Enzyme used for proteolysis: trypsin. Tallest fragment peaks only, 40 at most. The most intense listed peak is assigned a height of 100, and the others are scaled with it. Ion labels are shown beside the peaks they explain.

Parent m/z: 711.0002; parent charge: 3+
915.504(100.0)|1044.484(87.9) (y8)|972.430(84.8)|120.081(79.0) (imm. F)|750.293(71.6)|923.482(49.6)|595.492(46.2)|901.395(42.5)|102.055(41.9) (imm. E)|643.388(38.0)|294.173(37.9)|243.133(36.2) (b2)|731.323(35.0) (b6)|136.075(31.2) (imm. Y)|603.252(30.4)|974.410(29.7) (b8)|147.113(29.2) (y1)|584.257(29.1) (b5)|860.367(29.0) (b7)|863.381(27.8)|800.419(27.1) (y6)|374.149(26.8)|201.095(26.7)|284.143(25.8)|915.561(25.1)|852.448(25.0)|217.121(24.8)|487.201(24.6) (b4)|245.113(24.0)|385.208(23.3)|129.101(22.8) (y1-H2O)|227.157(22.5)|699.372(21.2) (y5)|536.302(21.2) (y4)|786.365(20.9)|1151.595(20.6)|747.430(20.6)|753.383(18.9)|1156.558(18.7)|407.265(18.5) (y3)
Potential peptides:
1. IEEDPFENLEDTYELFK - 99%
Modifications: none
Calculated monoisotopic mass: 2129.9681 Da
Matched intensity: 40%
Bonds covered: 12 of 16
Another precursor seems to contribute: LLPWFDGM[Oxidation]LAADEEYFAK, 3+, precursor 711.34. Ions: y6 786.365 | y7 901.395 | y8 972.430 | y10 1156.558